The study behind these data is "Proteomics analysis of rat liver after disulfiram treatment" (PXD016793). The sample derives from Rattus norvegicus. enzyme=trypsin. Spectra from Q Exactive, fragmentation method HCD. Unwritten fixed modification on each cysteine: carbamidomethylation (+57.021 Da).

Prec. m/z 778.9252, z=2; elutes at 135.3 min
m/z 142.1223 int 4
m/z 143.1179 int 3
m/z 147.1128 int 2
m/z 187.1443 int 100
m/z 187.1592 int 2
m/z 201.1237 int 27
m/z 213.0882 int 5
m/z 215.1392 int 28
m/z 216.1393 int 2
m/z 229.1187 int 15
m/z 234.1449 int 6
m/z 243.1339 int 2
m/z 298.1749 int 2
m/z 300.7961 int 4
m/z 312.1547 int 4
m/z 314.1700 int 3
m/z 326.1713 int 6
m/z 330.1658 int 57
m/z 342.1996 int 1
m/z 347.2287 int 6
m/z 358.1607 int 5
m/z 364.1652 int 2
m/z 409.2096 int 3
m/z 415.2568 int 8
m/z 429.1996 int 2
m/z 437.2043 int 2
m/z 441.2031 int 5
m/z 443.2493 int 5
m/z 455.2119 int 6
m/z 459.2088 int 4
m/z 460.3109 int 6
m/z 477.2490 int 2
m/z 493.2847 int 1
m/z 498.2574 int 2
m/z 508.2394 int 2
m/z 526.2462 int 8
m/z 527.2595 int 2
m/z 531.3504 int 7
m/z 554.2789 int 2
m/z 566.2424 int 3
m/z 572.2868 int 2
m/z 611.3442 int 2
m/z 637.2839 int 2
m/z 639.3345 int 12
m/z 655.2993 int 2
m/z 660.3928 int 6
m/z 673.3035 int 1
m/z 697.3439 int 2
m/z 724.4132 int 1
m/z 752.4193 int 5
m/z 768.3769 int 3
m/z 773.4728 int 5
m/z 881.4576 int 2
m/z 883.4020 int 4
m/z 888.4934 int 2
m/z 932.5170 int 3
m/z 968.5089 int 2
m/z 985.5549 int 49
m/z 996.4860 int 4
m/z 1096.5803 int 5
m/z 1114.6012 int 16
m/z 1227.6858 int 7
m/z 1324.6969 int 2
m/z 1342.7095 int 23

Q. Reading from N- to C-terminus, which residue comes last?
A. Residue: lysine (K).

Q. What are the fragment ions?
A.
ion	m/z
a2	187.1443
b3	330.1658
y9	985.5549
b2	215.1392
y12	1342.7095
y10	1114.6012
internal-ID	229.1187
internal-PDIEAL	639.3345
a4	415.2568
y5	531.3504
y11	1227.6858
y4	460.3109
internal-PDI	326.1713
y3	347.2287
y6	660.3928
internal-DIEP	455.2119
y2	234.1449
internal-PD	213.0882
y10-H2O	1096.5803
internal-DIE	358.1607
y7	773.4728
b4	443.2493
b3-H2O	312.1547
internal-IEA	314.1700
b5-H2O	554.2789
internal-IE	243.1339
y1	147.1128
b5	572.2868
y12-H2O	1324.6969
internal-DIEA	429.1996
y9++	493.2847
internal-IDI	342.1996

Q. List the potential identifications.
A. TIDIEPDIEALLSK
Confidence: 0.99
Competing matches: none close
Further peaks fit a co-eluting peptide: VTPGSTCAVFGLGGVGLSVVIGCK [z=3] - b2 201.1237, b3 298.1749, y3 364.1652, y4 477.2490, y9 932.5170